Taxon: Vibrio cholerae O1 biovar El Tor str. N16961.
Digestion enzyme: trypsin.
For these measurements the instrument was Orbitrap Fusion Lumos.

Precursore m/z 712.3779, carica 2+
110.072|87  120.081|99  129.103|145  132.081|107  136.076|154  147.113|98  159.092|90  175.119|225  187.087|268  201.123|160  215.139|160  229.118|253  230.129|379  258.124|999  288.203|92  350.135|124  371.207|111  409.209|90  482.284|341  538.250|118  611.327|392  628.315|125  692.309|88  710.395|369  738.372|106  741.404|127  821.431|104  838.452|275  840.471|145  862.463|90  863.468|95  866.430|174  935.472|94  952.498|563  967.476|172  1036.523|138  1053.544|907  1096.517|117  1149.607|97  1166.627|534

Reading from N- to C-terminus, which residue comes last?
The residue is arginine (R).

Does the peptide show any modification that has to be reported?
None to report.

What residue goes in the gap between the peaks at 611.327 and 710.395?
The peaks are 99.068 apart, matching valine (V) with residue mass 99.068.

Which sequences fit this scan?
AWLTNQVEGHLR - confident, 99%

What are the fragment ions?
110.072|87[imm. H]  120.081|99[unassigned]  129.103|145[unassigned]  132.081|107[unassigned]  136.076|154[unassigned]  147.113|98[unassigned]  159.092|90[imm. W]  175.119|225[y1]  187.087|268[unassigned]  201.123|160[unassigned]  215.139|160[internal-LT]  229.118|253[unassigned]  230.129|379[a2]  258.124|999[b2]  288.203|92[y2]  350.135|124[unassigned]  371.207|111[b3]  409.209|90[unassigned]  482.284|341[y4]  538.250|118[unassigned]  611.327|392[y5]  628.315|125[unassigned]  692.309|88[unassigned]  710.395|369[y6]  738.372|106[unassigned]  741.404|127[unassigned]  821.431|104[y7-NH3]  838.452|275[y7]  840.471|145[unassigned]  862.463|90[unassigned]  863.468|95[unassigned]  866.430|174[unassigned]  935.472|94[y8-NH3]  952.498|563[y8]  967.476|172[unassigned]  1036.523|138[y9-NH3]  1053.544|907[y9]  1096.517|117[unassigned]  1149.607|97[y10-NH3]  1166.627|534[y10]
Another precursor seems to contribute: LDVETGATVEFDK, 2+, precursor 712.35. Ions: y1 147.113, b2 229.118, y3 409.209, y4 538.250, y6 738.372, y8 866.430, y9 967.476, y10 1096.517